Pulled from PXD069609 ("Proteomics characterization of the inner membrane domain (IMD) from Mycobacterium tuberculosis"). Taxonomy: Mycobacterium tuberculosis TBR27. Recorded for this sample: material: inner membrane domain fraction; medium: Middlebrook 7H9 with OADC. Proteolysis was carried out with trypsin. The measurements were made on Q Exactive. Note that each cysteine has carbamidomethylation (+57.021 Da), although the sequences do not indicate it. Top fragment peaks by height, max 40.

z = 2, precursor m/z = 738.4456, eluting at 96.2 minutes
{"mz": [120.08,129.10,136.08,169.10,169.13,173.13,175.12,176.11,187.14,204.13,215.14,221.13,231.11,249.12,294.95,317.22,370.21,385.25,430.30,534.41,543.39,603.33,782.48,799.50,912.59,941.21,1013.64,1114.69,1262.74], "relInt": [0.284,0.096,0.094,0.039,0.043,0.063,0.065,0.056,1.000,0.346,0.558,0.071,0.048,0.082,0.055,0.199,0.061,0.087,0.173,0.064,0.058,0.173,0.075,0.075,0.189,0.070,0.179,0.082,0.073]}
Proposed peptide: TLFTTLQQLLIGK, probability 99%
PTMs: none
Calculated monoisotopic mass: 1474.8759 Da
Backbone bonds with an ion: 9 of 12
Protein: Conserved exported protein of uncharacterized function (A4S10_03389, A0A045JUR1)
Protein positions: 46-58
Species: Mycobacterium tuberculosis
Neutral mass: 1474.877 Da
Fragment ions: y2 204.13, y3 317.22, y4 430.30, y5 543.39, y7 799.50, y8 912.59, y9 1013.64, y10 1114.69, b2 215.14, y1-18 129.10, y7-17 782.48, a2 187.14, internal FT-28 221.13, internal FT-18 231.11, internal FT 249.12, internal LQQ 370.21, imm F 120.08